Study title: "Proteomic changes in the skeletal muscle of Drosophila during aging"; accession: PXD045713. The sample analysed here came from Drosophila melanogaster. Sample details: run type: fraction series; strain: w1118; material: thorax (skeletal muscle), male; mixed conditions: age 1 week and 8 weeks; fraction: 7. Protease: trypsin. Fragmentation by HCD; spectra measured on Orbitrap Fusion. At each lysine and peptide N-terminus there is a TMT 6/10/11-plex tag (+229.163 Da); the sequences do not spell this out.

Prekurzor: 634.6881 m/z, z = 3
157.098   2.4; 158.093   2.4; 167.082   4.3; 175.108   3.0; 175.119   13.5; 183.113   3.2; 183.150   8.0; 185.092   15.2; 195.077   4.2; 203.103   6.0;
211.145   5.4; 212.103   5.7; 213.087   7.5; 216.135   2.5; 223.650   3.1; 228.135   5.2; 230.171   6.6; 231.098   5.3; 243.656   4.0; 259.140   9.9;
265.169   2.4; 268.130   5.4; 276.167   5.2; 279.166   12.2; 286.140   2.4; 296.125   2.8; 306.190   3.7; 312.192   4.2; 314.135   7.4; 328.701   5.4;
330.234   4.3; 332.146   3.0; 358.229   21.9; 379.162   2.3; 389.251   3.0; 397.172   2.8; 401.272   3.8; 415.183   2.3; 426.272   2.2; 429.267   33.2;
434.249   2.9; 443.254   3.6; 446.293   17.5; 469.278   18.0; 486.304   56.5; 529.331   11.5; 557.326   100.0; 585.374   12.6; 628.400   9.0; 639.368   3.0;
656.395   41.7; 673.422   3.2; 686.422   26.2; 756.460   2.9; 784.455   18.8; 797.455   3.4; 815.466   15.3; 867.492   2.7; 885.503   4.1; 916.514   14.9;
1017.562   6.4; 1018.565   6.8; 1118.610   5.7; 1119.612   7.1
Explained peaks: [(175.119, "y1+"), (276.167, "y2+"), (389.251, "y3+"), (486.304, "y4+"), (243.656, "y4++"), (585.374, "y5+"), (686.422, "y6+"), (815.466, "y7+"), (916.514, "y8+"), (1017.562, "y9+"), (1118.610, "y10+"), (358.229, "b1+"), (429.267, "b2+"), (557.326, "b3+"), (656.395, "b4+"), (784.455, "b5+"), (885.503, "b6+"), (158.093, "y1-NH3+"), (259.140, "y2-NH3+"), (469.278, "y4-NH3+"), (797.455, "y7-H2O+"), (639.368, "b4-NH3+"), (867.492, "b6-H2O+"), (330.234, "a1+"), (401.272, "a2+"), (529.331, "a3+"), (628.400, "a4+"), (756.460, "a5+"), (175.108, "TT-CO internal"), (183.150, "PI-CO internal"), (185.092, "TT-H2O internal"), (203.103, "TT internal"), (211.145, "PI internal"), (213.087, "TE-H2O internal"), (228.135, "QV internal"), (231.098, "TE internal"), (312.192, "PIT internal"), (314.135, "TTE-H2O internal"), (332.146, "TTE internal"), (230.171, "tag ion"), (1018.565, "y9+ isotope"), (1119.612, "y10+ isotope")]
First choice: QAQVQTTTETVPITR (confidence 99%)
Theoretical neutral mass: 1901.0421 Da
Bonds covered: 14 of 14
Source protein: Protein 4.1 homolog (cora, Q9V8R9)
Position in protein: 1365-1379
Precursor neutral mass: 1901.042 Da
Order taken from the database: none